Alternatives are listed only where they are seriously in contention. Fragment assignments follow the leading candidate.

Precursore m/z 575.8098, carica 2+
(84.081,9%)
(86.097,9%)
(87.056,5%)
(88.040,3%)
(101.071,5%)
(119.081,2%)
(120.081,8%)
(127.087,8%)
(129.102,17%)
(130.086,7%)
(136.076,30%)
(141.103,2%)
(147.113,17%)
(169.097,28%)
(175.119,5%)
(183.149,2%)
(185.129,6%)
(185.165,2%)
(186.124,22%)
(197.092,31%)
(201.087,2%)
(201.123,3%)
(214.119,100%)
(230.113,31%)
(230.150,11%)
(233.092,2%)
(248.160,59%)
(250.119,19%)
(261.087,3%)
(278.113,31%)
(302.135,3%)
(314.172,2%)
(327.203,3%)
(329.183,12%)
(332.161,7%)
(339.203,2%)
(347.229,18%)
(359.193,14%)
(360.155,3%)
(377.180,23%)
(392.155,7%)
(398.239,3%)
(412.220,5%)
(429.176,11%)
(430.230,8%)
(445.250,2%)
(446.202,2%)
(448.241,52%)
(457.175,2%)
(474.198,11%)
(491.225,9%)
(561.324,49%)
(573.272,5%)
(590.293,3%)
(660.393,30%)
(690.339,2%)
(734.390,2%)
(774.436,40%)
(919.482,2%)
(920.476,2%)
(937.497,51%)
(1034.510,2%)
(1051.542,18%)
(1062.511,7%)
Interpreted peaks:
  214.119 b2
  248.160 y2
  448.241 y4
  937.497 y8
  561.324 y5
  774.436 y7
  278.113 int(NY)
  197.092 b2-NH3
  660.393 y6
  136.076 imm(Y)
  377.180 b3
  186.124 a2
  250.119 int(NY-CO)
  1051.542 y9
  129.102 y1-H2O
  147.113 y1
  359.193 y3-H2O
  474.198 b4-NH3
  230.150 y2-H2O
  86.097 imm(L/I)
  84.081 imm(K-NH3)
  491.225 b4
  430.230 y4-H2O
  130.086 y1-NH3
  392.155 int(NYN)
  185.129 int(IA)
  573.272 b5-NH3
  87.056 imm(N)
  590.293 b5
  398.239 int(NVIA)
  360.155 b3-NH3
  302.135 int(AET)
  327.203 int(NVI)
  201.087 int(AE)
  314.172 int(IAE)
  1034.510 y9-NH3
  920.476 y8-NH3
  919.482 y8-H2O
First choice: VNYNVIAETK
How sure: 0.99
PTMs: none
Error: +1.8 ppm
Matched intensity: 80%
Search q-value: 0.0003
Protein: Peptide hydrolase (BJF96_g2107, A0A2J8CBT3)
Location: 227-236
Neutral mass: 1149.605 Da
Order not shown by the fragments: A7-E8

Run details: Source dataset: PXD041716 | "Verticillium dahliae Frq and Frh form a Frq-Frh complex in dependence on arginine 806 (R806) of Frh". Sample species: Verticillium dahliae JR2. Sample conditions: strain: JR2; material: mycelium; medium: simulated xylem medium; time: 2 days; extract: GFP pull-down eluate. The sample was digested using trypsin. Instrument | Q Exactive HF. The software merged each recognised isotope cluster into one peak at charge 1.